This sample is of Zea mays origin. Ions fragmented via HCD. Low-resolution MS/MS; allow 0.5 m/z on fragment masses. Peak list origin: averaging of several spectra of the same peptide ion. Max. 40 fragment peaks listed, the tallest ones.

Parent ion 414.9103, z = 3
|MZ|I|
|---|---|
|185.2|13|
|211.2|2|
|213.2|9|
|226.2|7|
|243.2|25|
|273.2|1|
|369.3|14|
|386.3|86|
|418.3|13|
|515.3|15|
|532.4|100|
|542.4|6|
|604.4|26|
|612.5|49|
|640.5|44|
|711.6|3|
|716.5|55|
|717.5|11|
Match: RTGVLLADIER
Confidence: fairly high, 90%
Chemical formula: C53H95N17O17; Calculated mass: 1241.7092 Da
Peak identities: 532.4 -> y4; 716.5 -> y6; 640.5 -> b6; 711.6 -> b7; 515.3 -> y4-NH3; 386.3 -> a4; 717.5 -> y6 M+1